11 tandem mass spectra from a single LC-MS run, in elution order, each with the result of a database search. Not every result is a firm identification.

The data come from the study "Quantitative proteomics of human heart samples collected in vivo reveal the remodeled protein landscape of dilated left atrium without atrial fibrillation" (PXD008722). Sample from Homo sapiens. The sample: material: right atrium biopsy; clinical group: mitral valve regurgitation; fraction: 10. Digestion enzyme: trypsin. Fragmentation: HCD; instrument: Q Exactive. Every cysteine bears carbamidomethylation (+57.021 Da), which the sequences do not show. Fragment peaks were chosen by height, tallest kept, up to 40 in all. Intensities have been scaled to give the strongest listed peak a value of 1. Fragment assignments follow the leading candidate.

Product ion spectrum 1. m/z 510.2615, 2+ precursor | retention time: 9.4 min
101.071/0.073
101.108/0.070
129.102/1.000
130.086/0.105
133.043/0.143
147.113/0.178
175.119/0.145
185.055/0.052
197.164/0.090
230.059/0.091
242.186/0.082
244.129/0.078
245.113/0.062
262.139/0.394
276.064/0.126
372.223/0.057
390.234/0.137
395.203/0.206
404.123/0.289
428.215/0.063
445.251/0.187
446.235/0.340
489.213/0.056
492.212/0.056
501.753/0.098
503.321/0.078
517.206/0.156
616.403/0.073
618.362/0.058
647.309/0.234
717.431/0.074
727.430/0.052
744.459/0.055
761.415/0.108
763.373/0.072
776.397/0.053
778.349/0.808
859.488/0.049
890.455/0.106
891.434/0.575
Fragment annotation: {"y1 +K": 147.113, "y2 +N(+0.98)": 262.139, "y3 +K": 390.234, "y4 +I": 503.321, "y5 +L": 616.403, "y6 +Q": 744.459, "y7 +D": 859.488, "b2 +CD": 276.064, "b3 +Q": 404.123, "b4 +L": 517.206, "y1-H2O": 129.102, "y1-NH3": 130.086, "y2-H2O": 244.129, "y2-NH3": 245.113, "y3-H2O": 372.223, "y6-NH3": 727.430, "a1": 133.043, "a4": 489.213, "prec-NH3^2+": 501.753, "imm Q": 101.071, "imm K": 101.108}
Shortlist:
- CDQLIKN(+0.98)K (prob. 0.99)
Formula: C42H74N12O15S
Calculated mass: 1018.5117 Da
Error: -3.2 ppm
Explained intensity: 49%
Measured neutral mass: 1018.508 Da
Order not fixed by the main ion series: none

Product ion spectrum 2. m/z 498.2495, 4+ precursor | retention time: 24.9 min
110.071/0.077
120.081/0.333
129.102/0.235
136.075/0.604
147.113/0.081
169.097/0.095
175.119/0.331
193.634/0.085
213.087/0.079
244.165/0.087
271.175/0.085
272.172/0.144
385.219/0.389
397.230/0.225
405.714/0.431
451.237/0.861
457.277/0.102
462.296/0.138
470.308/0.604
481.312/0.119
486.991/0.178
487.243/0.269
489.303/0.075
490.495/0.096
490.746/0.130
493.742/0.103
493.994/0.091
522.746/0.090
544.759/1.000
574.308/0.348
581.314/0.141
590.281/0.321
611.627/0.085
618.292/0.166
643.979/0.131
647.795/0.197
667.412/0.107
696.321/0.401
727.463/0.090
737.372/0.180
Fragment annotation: {"y1 +R": 175.119, "y2 +P": 272.172, "y6^2+": 451.237, "y8^2+ +YD": 590.281, "y9^2+ +D": 647.795, "y10^2+ +P": 696.321, "y14^3+": 611.627, "b7^2+": 405.714, "b8^2+ +Y": 487.243, "b9^2+ +D": 544.759, "b10^2+ +F": 618.292, "y4-NH3": 574.308, "y5-NH3": 737.372, "b3-NH3": 397.230, "b5-NH3": 581.314, "prec-NH3^4+": 493.742, "internal-PD": 213.087, "imm F": 120.081, "imm Y": 136.075, "prec-NH3^4+ isotope": 493.994}
Shortlist:
- RRTPSPDYDFYYRPR picked at isotope +1 (prob. 0.99)
Formula: C90H129N27O25
Calculated mass: 1987.9653 Da
Explained intensity: 68%
Protein: Titin (TTN, Q8WZ42)
Measured neutral mass: 1988.969 Da (M+1 peak)
Order not fixed by the main ion series: R2-S5, Y11-R13

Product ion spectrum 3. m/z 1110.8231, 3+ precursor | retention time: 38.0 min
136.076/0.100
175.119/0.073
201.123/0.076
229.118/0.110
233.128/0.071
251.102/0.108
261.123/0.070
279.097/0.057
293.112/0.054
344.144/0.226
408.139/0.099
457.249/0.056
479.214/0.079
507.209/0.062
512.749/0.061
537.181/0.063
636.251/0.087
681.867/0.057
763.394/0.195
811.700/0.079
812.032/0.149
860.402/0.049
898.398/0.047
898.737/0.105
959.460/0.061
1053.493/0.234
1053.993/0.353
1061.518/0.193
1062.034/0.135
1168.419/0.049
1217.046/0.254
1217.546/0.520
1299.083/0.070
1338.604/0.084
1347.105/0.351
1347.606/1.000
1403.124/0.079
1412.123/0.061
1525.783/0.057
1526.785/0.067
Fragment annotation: {"y1 +R": 175.119, "y8^2+": 512.749, "y11^2+ +PKL": 681.867, "y12 +Y": 1525.783, "y12^2+": 763.394, "y16^2+": 959.460, "y18^2+ +GM": 1053.493, "y21^2+ +PDD": 1217.046, "y23^2+ +PY": 1347.105, "b2 +VE": 229.118, "b3 +D": 344.144, "b4 +Y": 507.209, "b5 +E": 636.251, "y24-NH3^2+": 1403.124, "a2": 201.123, "a4": 479.214, "internal-EDY": 408.139, "internal-EDYE": 537.181, "imm Y": 136.076, "y18^2+ isotope": 1053.993, "y21^2+ isotope": 1217.546, "y23^2+ isotope": 1347.606, "y12 isotope": 1526.785}
Shortlist:
- VEDYEPYPDDGMGYGDYPKLPDRSQHER picked at isotope +2 (prob. 0.90)
Formula: C145H206N38O51S
Calculated mass: 3327.4415 Da
Explained intensity: 75%
Protein: NADH dehydrogenase [ubiquinone] 1 beta subcomplex subunit 8, mitochondrial (NDUFB8, O95169)
Measured neutral mass: 3329.447 Da (M+2 peak)
Order not fixed by the main ion series: V1-E2, P6-Y7, P8-D10, G11-M12, G13-D16, P18-L20, P21-E27

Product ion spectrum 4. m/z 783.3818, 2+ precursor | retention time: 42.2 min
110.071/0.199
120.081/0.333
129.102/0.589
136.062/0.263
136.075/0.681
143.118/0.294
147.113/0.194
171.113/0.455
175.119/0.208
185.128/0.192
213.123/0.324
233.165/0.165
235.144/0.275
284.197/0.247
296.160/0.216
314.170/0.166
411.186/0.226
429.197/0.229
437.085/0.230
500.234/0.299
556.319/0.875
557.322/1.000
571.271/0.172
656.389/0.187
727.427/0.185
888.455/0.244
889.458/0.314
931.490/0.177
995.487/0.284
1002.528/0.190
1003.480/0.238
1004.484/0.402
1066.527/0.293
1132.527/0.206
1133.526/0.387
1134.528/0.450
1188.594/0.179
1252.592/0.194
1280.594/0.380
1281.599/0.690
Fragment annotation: {"y1 +K": 147.113, "y8": 995.487, "y9 +A": 1066.527, "y11 +DA": 1252.592, "b2 +(+27.99)-AI": 213.123, "b3 +T": 314.170, "b4 +D": 429.197, "b5 +A": 500.234, "b6 +A": 571.271, "y1-H2O": 129.102, "y8-CH4SO": 931.490, "y9-CH4SO": 1002.528, "y11-CH4SO": 1188.594, "b3-H2O": 296.160, "b4-H2O": 411.186, "a2": 185.128}
Shortlist:
- (+27.99)-AITDAAMM(+15.99)AEELKK (prob. 0.25)
- (+27.99)-AITDAAM(+15.99)MAEELKK (prob. 0.10)
- none of these (prob. 0.65)
Measured neutral mass: 1564.749 Da

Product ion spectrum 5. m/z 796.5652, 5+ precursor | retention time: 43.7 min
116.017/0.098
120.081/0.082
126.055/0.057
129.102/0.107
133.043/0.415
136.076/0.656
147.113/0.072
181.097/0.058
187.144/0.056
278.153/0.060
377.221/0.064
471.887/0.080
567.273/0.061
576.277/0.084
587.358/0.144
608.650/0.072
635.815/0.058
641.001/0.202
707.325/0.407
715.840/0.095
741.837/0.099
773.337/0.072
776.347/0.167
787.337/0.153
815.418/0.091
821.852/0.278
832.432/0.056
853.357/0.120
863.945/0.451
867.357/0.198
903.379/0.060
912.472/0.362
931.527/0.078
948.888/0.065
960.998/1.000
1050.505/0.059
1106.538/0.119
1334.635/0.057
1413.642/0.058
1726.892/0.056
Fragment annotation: {"y1 +K": 147.113, "y2 +M": 278.153, "y3 +V": 377.221, "y5 +PI": 587.358, "y8 +SKE": 931.527, "y14^2+": 815.418, "y15 +P": 1726.892, "y15^2+": 863.945, "y16^2+ +P": 912.472, "y16^3+": 608.650, "y17^2+ +P": 960.998, "y17^3+": 641.001, "b7": 832.432, "b9 +AM(+15.99)": 1050.505, "b10^2+ +T": 576.277, "b12 +FD": 1413.642, "b12^2+": 707.325, "b12^3+": 471.887, "b13^2+ +C": 787.337, "b14^2+ +C": 867.357, "b15^2+ +Y": 948.888, "y1-H2O": 129.102, "b10-H2O^2+": 567.273, "a2": 187.144, "imm F": 120.081, "imm C(cam)": 133.043, "imm Y": 136.076}
Shortlist:
- TLTHEHLAM(+15.99)TFDCCYCPPPPCQEAISKEPIVMK picked at isotope +2 (prob. 0.98)
Formula: C171H266N44O53S6
Calculated mass: 3975.7796 Da
Explained intensity: 79%
Protein: N-acetyltaurine hydrolase (PTER, Q96BW5)
Measured neutral mass: 3977.790 Da (M+2 peak)
Order not fixed by the main ion series: T1-L7, A8-M9, F11-D12, P20-I25, S26-E28, P29-I30

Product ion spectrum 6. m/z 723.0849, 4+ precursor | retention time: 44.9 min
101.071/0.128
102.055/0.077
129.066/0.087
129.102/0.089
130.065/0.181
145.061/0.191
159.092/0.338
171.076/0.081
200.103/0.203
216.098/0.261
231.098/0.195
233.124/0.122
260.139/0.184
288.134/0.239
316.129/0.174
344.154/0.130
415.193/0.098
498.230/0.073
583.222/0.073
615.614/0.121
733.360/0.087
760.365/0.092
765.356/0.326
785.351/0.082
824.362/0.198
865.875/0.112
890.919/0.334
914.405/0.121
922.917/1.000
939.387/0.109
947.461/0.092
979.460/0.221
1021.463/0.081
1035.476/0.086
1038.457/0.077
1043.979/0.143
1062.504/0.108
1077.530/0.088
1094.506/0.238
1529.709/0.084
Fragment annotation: {"y4": 583.222, "y7 +GAL": 824.362, "y8 +D": 939.387, "y9 +V": 1038.457, "y13": 1529.709, "y13^2+": 765.356, "y15^2+ +PW(+31.99)": 922.917, "y15^3+": 615.614, "y16^2+ +L": 979.460, "y17^2+ +E": 1043.979, "y18^2+ +T": 1094.506, "b2 +SG": 145.061, "b3 +A": 216.098, "b4 +Q": 344.154, "b5 +A": 415.193, "y1-H2O": 129.102, "y7-CH4SO": 760.365, "y13-CH4SO^2+": 733.360, "y14-NH3^2+": 865.875, "y15-CH4SO^2+": 890.919, "y16-CH4SO^2+": 947.461, "y17-NH3^2+": 1035.476, "y18-CH4SO^2+": 1062.504, "b6-H2O": 498.230, "b8-H2O": 785.351, "b9-H2O": 914.405, "internal-GA": 129.066, "internal-AQ": 200.103, "internal-TE": 231.098, "internal-TW-CO": 260.139, "internal-TW": 288.134, "internal-PW(+31.99)": 316.129, "imm Q": 101.071, "imm E": 102.055, "imm W": 159.092}
Shortlist:
- SGAQATWTELPW(+31.99)PHEKVDGALCM(+15.99)EK (prob. 0.90)
Formula: C125H189N33O42S2
Calculated mass: 2888.3109 Da
Error: -0.2 ppm
Explained intensity: 92%
Protein: Hemopexin (HPX, P02790)
Measured neutral mass: 2888.310 Da
Order not fixed by the main ion series: S1-G2, T6-W7, P11-W12, P13-K16, G19-L21, C22-K25

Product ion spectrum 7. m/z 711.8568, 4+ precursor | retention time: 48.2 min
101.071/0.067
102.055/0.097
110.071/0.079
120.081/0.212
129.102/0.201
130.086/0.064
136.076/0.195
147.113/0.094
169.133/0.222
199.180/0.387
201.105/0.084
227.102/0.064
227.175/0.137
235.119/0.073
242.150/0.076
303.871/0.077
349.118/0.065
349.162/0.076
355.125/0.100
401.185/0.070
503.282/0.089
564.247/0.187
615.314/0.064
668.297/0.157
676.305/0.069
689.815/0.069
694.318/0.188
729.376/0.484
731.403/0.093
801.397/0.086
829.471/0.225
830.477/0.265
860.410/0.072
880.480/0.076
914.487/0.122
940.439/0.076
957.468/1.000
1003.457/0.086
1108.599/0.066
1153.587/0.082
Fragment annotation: {"y1 +K": 147.113, "y4 +VQE": 503.282, "y6 +PE": 729.376, "y7 +M": 860.410, "y8 +P": 957.468, "y10 +PV": 1153.587, "b2 +LI": 227.175, "b9": 914.487, "b12^2+ +LSD": 615.314, "y1-H2O": 129.102, "y1-NH3": 130.086, "y8-NH3": 940.439, "a2": 199.180, "internal-PE": 227.102, "internal-PH": 235.119, "internal-AGL": 242.150, "internal-M(+15.99)SN": 349.118, "internal-PHN": 349.162, "imm Q": 101.071, "imm E": 102.055, "imm H": 110.071}
Shortlist:
- LIPHNPNAGLSDLM(+15.99)SNPVPMPEVQEK picked at isotope +1 (prob. 0.85)
- none of these (prob. 0.15)
Formula: C123H199N33O40S2
Calculated mass: 2842.3994 Da
Explained intensity: 58%
Protein: Ryanodine receptor 2 (RYR2, Q92736)
Measured neutral mass: 2843.398 Da (M+1 peak)
Order not fixed by the main ion series: P3-G9, L10-D12, L13-N16, P17-V18, P21-E22, V23-E25

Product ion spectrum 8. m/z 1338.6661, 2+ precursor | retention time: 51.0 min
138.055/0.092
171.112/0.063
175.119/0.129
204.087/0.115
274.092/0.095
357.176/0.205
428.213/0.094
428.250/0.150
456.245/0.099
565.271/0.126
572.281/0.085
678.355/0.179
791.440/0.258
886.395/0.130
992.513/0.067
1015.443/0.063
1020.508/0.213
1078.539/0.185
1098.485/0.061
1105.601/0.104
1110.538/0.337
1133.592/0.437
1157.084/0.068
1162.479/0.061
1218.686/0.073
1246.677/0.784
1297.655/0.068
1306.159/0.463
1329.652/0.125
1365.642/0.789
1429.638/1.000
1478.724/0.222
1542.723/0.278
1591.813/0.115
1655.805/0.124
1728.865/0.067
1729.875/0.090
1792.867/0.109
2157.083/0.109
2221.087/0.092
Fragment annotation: {"y1 +R": 175.119, "y4 +YSF": 572.281, "y7 +GQE": 886.395, "y8 +E": 1015.443, "y9 +M(+15.99)": 1162.479, "y12 +PGL": 1429.638, "y13 +L": 1542.723, "y14 +L": 1655.805, "y15 +H": 1792.867, "y19^2+": 1110.538, "b2 +VA": 171.112, "b4 +EG": 357.176, "b5 +V": 456.245, "b10": 1020.508, "b11 +L": 1133.592, "b12 +L": 1246.677, "y9-CH4SO": 1098.485, "y12-CH4SO": 1365.642, "y13-CH4SO": 1478.724, "y14-CH4SO": 1591.813, "y15-CH4SO": 1728.865, "y19-CH4SO^2+": 1078.539, "a5": 428.250, "a10": 992.513, "a11": 1105.601, "a12": 1218.686, "prec-CH4SO^2+": 1306.159, "prec-NH3^2+": 1329.652, "internal-PTTQ": 428.213, "internal-PTTQH": 565.271, "internal-PTTQHL": 678.355, "y15-CH4SO isotope": 1729.875}
Shortlist:
- VAEGVPTTQHLLPGLM(+15.99)EGQEYSFR picked at isotope +1 (prob. 0.95)
Formula: C118H183N31O38S
Calculated mass: 2674.3061 Da
Explained intensity: 89%
Protein: Titin (TTN, Q8WZ42)
Measured neutral mass: 2675.318 Da (M+1 peak)
Order not fixed by the main ion series: V1-A2, E3-G4, P6-Q9, P13-L15, G18-E20, Y21-F23

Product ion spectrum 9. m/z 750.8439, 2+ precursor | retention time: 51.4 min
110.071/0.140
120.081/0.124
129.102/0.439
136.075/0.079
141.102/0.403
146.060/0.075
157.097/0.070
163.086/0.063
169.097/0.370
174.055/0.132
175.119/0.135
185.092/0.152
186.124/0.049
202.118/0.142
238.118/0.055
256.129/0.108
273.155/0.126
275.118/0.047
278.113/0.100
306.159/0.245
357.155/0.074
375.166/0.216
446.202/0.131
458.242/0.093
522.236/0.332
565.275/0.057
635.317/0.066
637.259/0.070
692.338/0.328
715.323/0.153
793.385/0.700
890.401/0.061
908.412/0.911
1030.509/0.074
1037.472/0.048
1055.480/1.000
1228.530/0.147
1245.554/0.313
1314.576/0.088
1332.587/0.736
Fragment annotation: {"y1 +R": 175.119, "y2 +M": 306.159, "y4 +SE": 522.236, "y5 +L": 635.317, "y6 +G": 692.338, "y7 +T": 793.385, "y8 +D": 908.412, "y9 +F": 1055.480, "y10 +W(+3.99)": 1245.554, "y11 +S": 1332.587, "y12^2+ +P": 715.323, "b2 +AP": 169.097, "b3 +S": 256.129, "b4 +W(+3.99)": 446.202, "y8-H2O": 890.401, "y9-H2O": 1037.472, "y10-NH3": 1228.530, "y11-H2O": 1314.576, "b3-H2O": 238.118, "a2": 141.102, "internal-PS-CO": 157.097, "internal-PS": 185.092, "internal-SW(+3.99)": 278.113, "internal-PSW(+3.99)-H2O": 357.155, "internal-PSW(+3.99)": 375.166, "internal-PSW(+3.99)FD": 637.259, "imm F": 120.081}
Shortlist:
- APSW(+3.99)FDTGLSEMR (prob. 0.90)
Formula: C65H97N17O22S
Calculated mass: 1499.6715 Da
Error: +1.2 ppm
Explained intensity: 82%
Protein: Alpha-crystallin B chain (CRYAB, P02511)
Measured neutral mass: 1499.673 Da
Order not fixed by the main ion series: S10-E11

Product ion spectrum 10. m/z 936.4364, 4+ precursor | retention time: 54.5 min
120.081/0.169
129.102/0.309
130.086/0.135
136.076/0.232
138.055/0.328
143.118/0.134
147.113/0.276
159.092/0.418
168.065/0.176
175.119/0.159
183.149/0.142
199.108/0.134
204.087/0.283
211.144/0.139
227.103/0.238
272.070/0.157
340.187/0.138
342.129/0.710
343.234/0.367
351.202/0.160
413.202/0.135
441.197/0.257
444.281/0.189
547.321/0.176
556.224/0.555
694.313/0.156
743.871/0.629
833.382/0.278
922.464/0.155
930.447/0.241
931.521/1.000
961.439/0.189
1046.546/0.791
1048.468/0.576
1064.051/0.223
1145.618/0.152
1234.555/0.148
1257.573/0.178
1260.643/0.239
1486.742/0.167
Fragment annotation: {"y1 +K": 147.113, "y3 +PV": 343.234, "y4 +T": 444.281, "y7 +CND": 833.382, "y8 +Q": 961.439, "y9 +S": 1048.468, "y10 +W": 1234.555, "b10": 922.464, "y1-H2O": 129.102, "y1-NH3": 130.086, "b8-H2O": 694.313, "internal-DTPV": 413.202, "imm F": 120.081, "imm Y": 136.076, "imm W": 159.092}
Shortlist:
- QPAVDGGSPILGYFIDKCEVGTDSWSQCNDTPVK picked at isotope +2 (prob. 0.60)
- none of these (prob. 0.40)
Measured neutral mass: 3741.716 Da (M+2 peak)

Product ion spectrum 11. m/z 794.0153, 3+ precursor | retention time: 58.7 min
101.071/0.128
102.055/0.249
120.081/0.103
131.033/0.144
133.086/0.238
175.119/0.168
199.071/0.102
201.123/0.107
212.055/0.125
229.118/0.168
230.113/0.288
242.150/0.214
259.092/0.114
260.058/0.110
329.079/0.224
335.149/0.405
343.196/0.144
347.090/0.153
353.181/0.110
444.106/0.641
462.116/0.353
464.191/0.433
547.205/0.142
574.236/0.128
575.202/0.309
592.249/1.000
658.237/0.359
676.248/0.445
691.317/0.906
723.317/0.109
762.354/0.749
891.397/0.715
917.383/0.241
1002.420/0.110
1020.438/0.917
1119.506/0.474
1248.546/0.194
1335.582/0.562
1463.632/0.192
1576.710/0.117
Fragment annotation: nothing assigned
Shortlist: none found
Measured neutral mass: 2379.024 Da